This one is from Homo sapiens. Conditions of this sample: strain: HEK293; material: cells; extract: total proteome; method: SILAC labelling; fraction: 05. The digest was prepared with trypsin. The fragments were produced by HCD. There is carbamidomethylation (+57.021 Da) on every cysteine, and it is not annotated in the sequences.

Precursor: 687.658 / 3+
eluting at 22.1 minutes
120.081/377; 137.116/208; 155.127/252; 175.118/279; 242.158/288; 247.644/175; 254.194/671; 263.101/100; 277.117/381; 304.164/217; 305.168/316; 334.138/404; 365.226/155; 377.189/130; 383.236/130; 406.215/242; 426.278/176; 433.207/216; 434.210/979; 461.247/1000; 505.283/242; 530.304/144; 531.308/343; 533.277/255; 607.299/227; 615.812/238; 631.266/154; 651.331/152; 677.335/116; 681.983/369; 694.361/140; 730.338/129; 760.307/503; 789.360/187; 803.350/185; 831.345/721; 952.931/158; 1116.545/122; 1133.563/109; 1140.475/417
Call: RSEEEEAPPDGAVAEYRR (prob. 0.99)
Monoisotopic mass: 2059.9559 Da; Intensity explained: 44%; Protein match: Spliceosome-associated protein CWC27 homolog (CWC27, Q6UX04); Protein positions: 345-362; Protein's organism: Homo sapiens; Precursor neutral mass: 2059.952 Da; Residues whose order the peaks leave open: S2-E5, P9-D10, G11-V13, A14-E15, Y16-R17
Labelled peaks:
461.247 → y8++
831.345 → b7
760.307 → b6
1140.475 → b10
681.983 → precursor-NH3+++
175.118 → y1
615.812 → y11++
607.299 → y11-NH3++
803.350 → a7
247.644 → y3++
952.931 → y17++
631.266 → b5
651.331 → y12++
694.361 → y5
1116.545 → y10-NH3
677.335 → y5-NH3
1133.563 → y10